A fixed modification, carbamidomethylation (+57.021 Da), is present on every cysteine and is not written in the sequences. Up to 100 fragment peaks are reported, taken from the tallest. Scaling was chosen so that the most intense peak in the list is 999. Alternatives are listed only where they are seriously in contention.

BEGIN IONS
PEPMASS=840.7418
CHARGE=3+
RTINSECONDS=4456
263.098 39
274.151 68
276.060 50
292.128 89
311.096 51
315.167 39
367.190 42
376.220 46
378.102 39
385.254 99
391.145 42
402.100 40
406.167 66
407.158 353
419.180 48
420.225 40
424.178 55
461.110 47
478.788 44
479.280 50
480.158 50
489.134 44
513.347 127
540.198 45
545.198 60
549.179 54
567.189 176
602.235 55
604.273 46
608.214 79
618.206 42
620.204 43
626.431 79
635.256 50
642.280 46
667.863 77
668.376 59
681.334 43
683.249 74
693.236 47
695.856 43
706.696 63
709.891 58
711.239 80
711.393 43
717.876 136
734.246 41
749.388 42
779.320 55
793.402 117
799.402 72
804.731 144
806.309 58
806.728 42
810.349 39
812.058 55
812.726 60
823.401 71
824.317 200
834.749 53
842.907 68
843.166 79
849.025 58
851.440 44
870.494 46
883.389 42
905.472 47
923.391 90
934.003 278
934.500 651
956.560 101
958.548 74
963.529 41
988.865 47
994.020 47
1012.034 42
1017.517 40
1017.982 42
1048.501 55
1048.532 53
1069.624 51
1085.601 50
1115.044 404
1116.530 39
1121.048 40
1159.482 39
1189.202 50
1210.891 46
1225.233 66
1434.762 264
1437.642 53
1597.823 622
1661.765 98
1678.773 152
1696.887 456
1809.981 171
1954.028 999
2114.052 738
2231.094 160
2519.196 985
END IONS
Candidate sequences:
#1 SGFDCSGLVYTTFESENIKLPR [0.99]
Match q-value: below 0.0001
Peak identities: 385.254 (y3), 513.347 (y4), 626.431 (y5), 956.560 (y8), 478.788 (y8++), 1085.601 (y9), 1434.762 (y12), 717.876 (y12++), 1597.823 (y13), 799.402 (y13++), 1696.887 (y14), 1809.981 (y15), 934.003 (y16++), 1954.028 (y17), 2114.052 (y18), 1115.044 (y19++), 292.128 (b3), 407.158 (b4), 567.189 (b5), 711.239 (b7), 824.317 (b8), 923.391 (b9), 1048.532 (y18-H2O++), 549.179 (b5-H2O), 693.236 (b7-H2O), 806.309 (b8-H2O), 1116.530 (b20-NH3++), 683.249 (a7), 834.749 (prec-H2O+++), 376.220 (int(LVY))

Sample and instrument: The sample material stems from Flavobacterium johnsoniae. Experimental condition: medium: CYE medium. Proteolytic enzyme: trypsin. Measured on timsTOF Pro.